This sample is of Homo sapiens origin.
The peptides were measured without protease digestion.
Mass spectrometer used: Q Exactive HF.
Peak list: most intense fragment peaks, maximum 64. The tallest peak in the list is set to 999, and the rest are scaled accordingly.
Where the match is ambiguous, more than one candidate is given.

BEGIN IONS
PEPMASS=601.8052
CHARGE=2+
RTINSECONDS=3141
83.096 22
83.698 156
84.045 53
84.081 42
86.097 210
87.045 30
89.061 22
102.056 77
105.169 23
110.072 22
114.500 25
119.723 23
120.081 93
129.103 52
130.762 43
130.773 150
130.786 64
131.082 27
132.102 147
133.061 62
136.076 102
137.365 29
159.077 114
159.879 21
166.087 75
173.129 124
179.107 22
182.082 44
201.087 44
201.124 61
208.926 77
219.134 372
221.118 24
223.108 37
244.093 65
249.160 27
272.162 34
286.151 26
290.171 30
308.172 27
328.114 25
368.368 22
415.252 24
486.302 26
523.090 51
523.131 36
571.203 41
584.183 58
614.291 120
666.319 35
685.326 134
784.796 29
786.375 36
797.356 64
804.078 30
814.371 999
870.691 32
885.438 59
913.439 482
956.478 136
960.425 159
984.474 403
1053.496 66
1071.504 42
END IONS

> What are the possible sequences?
QREEAAEVASL (secure)

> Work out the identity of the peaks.
- y1 +L, 132.102
- y2 +S, 219.134
- y3 +A, 290.171
- b5, 614.291
- b6 +A, 685.326
- b7 +E, 814.371
- b8 +V, 913.439
- b9 +A, 984.474
- b10 +S, 1071.504
- y2-18, 201.124
- y3-18, 272.162
- b10-18, 1053.496
- a7, 786.375
- a8, 885.438
- a9, 956.478
- int. AS-28, 131.082
- int. AS, 159.077
- int. EA, 201.087
- int. RE, 286.151
- imm. E-18, 84.045
- imm. L/I, 86.097
- imm. E, 102.056

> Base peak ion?
Peak at m/z 814.371, assigned b7: the first 7 residues (QREEAAE), charge 1+.

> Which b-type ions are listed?
b5, b6, b7, b8, b9 and b10.

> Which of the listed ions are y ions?
y1, y2 and y3.